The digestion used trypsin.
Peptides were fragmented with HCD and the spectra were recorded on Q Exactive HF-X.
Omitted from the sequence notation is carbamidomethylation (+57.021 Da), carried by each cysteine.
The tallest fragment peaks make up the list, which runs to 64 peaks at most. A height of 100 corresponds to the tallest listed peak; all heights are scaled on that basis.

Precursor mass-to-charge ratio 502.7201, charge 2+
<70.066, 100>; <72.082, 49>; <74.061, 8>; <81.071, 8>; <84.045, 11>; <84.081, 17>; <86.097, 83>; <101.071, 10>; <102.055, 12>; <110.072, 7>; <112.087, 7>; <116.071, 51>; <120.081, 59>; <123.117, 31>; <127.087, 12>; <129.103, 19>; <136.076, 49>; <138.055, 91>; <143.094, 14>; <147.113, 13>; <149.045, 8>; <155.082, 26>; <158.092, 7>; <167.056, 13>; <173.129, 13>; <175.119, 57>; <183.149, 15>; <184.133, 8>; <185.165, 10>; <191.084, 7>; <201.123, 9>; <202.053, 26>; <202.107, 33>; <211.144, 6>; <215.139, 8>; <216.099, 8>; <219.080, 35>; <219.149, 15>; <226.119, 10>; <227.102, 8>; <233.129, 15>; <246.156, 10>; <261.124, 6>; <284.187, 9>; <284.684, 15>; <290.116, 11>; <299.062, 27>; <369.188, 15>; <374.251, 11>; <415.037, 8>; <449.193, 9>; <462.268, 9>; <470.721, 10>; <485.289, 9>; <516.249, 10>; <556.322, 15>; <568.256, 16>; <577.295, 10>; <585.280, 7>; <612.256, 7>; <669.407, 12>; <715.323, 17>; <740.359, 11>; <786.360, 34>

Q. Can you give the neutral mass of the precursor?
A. Applying (m/z − 1.00728) × 2 yields 1003.426 Da.

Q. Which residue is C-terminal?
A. It is arginine (R).

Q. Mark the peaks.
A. y(1) (175.12) | y(4) (568.26) | y(5) (715.32) | y(6) (786.36) | b(2) (219.08) | b(3) (290.12) | y(1)-NH3 (158.09) | b(2)-CH4SO (155.08) | b(3)-CH4SO (226.12) | a(2) (191.08) | precursor-CH4SO^2+ (470.72) | immonium R-NH3 (112.09) | immonium F (120.08)

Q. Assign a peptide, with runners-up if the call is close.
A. AM(+15.99)AFFMDR (prob. 0.99)
Probably mixed in: RASGALLVYDVTSR/3 at m/z 503.28, with y(4) (462.27) | b(6) (556.32) | y(5) (577.30) | b(7) (669.41) | y(6) (740.36)